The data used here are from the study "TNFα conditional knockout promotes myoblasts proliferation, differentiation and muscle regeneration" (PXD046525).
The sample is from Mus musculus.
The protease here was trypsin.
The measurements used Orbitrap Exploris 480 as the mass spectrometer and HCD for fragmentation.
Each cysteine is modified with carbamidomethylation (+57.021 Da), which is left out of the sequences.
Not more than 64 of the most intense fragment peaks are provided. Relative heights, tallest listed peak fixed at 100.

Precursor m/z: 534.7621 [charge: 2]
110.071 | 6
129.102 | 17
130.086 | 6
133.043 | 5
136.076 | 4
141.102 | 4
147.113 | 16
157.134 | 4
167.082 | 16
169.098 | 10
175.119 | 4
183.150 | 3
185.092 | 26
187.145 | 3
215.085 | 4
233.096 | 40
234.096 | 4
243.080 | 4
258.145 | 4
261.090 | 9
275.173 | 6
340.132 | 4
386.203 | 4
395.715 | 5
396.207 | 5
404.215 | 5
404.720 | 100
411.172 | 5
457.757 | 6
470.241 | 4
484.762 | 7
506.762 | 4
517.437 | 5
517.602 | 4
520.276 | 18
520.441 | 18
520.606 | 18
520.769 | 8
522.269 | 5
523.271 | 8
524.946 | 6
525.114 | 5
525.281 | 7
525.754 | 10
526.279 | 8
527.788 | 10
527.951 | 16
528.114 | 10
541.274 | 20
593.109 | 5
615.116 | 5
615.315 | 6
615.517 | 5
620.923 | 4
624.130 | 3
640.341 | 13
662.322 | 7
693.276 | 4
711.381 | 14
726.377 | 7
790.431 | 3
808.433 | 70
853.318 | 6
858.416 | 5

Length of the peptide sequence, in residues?
9 residues.

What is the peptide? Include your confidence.
EMPAVHEQK, 0.99

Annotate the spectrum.
147.113,y1
275.173,y2
404.215,y3
541.274,y4
640.341,y5
711.381,y6
808.433,y7
404.720,y7^2+
470.241,y8^2+
261.090,b2
129.102,y1-H2O
130.086,y1-NH3
258.145,y2-NH3
386.203,y3-H2O
395.715,y7-H2O^2+
396.207,y7-NH3^2+
243.080,b2-H2O
340.132,b3-H2O
411.172,b4-H2O
233.096,a2
525.754,precursor-H2O^2+
141.102,internal PA-CO
169.098,internal PA
110.071,imm H
234.096,a2 13C

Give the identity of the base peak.
At m/z 404.720: y7^2+, corresponding to the last 7 residues (PAVHEQK), charge 2+.

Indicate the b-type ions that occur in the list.
b2.